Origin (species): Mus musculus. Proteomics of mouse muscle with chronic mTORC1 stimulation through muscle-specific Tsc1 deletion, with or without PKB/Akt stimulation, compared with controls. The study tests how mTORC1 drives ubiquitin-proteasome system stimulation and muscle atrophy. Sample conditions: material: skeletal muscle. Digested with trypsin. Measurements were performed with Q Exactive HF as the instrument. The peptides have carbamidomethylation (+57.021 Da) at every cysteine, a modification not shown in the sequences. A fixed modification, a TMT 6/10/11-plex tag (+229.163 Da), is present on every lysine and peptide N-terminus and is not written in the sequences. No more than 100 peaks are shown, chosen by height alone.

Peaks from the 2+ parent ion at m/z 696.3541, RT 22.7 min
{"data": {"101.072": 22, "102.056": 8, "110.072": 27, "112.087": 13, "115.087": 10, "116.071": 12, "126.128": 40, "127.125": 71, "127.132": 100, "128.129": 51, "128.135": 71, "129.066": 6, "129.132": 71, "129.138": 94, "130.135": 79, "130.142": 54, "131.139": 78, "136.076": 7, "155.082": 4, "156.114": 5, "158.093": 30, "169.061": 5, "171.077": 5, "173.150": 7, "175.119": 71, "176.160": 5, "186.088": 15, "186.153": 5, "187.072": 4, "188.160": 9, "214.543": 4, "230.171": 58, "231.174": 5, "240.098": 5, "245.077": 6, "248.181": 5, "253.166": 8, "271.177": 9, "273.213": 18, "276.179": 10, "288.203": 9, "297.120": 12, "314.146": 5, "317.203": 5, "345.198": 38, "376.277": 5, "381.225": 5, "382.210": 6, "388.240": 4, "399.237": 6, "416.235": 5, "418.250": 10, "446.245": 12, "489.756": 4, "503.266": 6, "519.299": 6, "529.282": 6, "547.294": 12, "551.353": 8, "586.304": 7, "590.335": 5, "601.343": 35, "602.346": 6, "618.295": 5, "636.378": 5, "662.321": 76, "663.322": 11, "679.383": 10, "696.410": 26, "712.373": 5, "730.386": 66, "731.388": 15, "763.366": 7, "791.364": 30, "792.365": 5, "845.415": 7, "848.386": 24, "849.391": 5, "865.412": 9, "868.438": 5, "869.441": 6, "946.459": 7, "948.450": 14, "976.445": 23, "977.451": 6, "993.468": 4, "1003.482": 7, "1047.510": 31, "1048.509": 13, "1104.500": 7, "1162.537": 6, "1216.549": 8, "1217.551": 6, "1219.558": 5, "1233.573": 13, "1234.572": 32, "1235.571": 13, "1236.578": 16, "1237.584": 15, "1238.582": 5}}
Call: DTTDEGQQLR (secure, 99%)
Modifications: only the fixed ones
Precursor mass error: +3.2 ppm
Organism: Mus musculus
Measured neutral mass: 1390.694 Da
Residues whose order the peaks leave open: none
Ion assignments: 101.072 (imm Q) | 102.056 (imm E) | 112.087 (imm R-NH3) | 126.128 (reporter ion) | 127.125 (reporter ion) | 127.132 (reporter ion) | 128.129 (reporter ion) | 128.135 (reporter ion) | 129.132 (reporter ion) | 129.138 (reporter ion) | 130.135 (reporter ion) | 130.142 (reporter ion) | 131.139 (reporter ion) | 158.093 (y1-NH3) | 169.061 (internal EG-H2O) | 175.119 (y1) | 186.088 (internal GQ) | 187.072 (internal EG) | 230.171 (intact tag) | 231.174 (intact tag iso1) | 245.077 (internal DE) | 271.177 (y2-NH3) | 288.203 (y2) | 314.146 (internal GQQ) | 317.203 (a1) | 345.198 (b1) | 399.237 (y3-NH3) | 418.250 (a2) | 446.245 (b2) | 519.299 (a3) | 529.282 (b3-H2O) | 547.294 (b3) | 601.343 (y5) | 602.346 (y5 iso1) | 662.321 (b4) | 663.322 (b4 iso1) | 712.373 (y6-H2O) | 730.386 (y6) | 731.388 (y6 iso1) | 763.366 (a5) | 791.364 (b5) | 792.365 (b5 iso1) | 845.415 (y7) | 848.386 (b6) | 849.391 (b6 iso1) | 946.459 (y8) | 948.450 (a7) | 976.445 (b7) | 977.451 (b7 iso1) | 1047.510 (y9) | 1048.509 (y9 iso1) | 1104.500 (b8)